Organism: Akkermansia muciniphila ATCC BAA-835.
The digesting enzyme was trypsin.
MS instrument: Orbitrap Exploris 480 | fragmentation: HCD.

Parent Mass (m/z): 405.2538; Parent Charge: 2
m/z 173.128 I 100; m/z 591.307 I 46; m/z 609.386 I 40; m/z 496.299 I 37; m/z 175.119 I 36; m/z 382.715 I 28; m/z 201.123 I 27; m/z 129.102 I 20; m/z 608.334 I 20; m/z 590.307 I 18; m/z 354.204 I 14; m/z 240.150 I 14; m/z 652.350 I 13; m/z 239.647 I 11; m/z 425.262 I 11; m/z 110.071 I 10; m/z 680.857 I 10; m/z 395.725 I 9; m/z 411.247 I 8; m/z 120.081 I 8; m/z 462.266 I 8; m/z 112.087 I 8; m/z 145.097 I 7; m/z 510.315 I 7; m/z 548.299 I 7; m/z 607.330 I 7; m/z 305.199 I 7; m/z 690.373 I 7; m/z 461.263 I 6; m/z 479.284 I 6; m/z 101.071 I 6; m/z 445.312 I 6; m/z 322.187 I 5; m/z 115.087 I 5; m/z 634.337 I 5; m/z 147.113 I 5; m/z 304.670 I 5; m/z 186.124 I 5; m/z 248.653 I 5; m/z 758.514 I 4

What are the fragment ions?
173.128 (a2) | 609.386 (y5) | 496.299 (y4) | 175.119 (y1) | 201.123 (b2) | 425.262 (y3) | 110.071 (Imm-H) | 112.087 (Imm-R-NH3) | 305.199 (y5^2) | 322.187 (int(IAH)) | 248.653 (y4^2)

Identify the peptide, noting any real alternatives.
SLIAHIR - highly likely

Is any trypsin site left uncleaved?
No missed cleavages.

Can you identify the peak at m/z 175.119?
That's y1 at m/z 175.119, in other words the last residue (R), charge 1+.

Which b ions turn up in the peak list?
b2.

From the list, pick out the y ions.
y1, y3, y4 and y5.